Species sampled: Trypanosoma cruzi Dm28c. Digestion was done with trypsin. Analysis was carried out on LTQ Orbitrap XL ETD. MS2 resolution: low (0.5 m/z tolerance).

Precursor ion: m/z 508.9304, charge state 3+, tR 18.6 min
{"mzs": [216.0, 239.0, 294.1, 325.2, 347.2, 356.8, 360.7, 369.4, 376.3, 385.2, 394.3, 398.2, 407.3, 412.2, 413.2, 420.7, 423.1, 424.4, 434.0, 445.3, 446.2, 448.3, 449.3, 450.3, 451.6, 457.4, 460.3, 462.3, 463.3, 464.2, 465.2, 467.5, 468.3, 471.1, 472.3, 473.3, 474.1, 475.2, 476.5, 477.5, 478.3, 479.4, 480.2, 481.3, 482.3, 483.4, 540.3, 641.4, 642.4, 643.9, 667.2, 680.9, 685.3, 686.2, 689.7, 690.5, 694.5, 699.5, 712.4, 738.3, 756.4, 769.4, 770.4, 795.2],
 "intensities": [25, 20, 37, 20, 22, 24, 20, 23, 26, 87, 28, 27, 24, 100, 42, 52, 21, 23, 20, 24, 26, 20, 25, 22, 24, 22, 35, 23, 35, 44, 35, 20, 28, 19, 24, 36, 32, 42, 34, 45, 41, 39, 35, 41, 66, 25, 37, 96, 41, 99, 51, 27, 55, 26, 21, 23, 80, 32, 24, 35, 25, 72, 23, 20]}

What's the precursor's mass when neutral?
The neutral mass is 1523.769 Da, from (m/z − 1.00728) × 3.

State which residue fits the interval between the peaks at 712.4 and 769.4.
The two peaks differ by 57.0; this matches glycine (G), residue mass 57.0.

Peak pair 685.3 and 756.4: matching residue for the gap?
Taking the difference yields 71.1, in agreement with alanine (A), residue mass 71.0.

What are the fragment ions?
  239.0 b2
  356.8 y7++
  385.2 y8++
  407.3 b10++
  412.2 y4
  420.7 y9++
  449.3 y10++
  540.3 y5
  641.4 y6
  642.4 y6 isotope
  643.9 y15++
  680.9 b16-H2O++
  685.3 b8
  686.2 b8 isotope
  694.5 y16++
  712.4 y7
  756.4 b9
  769.4 y8
  770.4 y8 isotope

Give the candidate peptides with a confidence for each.
- HTSSSAGGAGATKPPAK - 99%

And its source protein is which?
RNA-binding protein (TCDM_02118, V5BX42), residues 304 to 320.